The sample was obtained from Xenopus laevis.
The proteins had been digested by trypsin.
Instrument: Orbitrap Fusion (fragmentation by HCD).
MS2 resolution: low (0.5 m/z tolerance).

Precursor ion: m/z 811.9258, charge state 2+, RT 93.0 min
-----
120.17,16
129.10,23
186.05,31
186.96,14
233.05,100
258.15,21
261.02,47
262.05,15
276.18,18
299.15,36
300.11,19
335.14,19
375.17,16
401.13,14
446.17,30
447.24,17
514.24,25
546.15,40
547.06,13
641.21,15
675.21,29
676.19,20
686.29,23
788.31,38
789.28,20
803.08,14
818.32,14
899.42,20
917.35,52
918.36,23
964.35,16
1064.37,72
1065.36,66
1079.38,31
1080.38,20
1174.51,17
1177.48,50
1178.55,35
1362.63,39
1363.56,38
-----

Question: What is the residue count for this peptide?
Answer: 14 residues.

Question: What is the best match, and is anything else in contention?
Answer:
* FLGQLFEIEGNVEK (0.99)

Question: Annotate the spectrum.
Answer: {"233.05": "a2+", "261.02": "b2+", "276.18": "y2+", "375.17": "y3+", "446.17": "b4+", "546.15": "y5+", "547.06": "y5+ 13C", "675.21": "y6+", "788.31": "y7+", "789.28": "y7+ 13C", "803.08": "precursor-H2O++", "818.32": "b7-NH3+", "899.42": "y8-H2O+", "917.35": "y8+", "918.36": "y8+ 13C", "1064.37": "y9+", "1177.48": "y10+", "1178.55": "y10+ 13C", "1362.63": "y12+", "1363.56": "y12+ 13C"}

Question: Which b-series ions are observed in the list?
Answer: b2 and b4.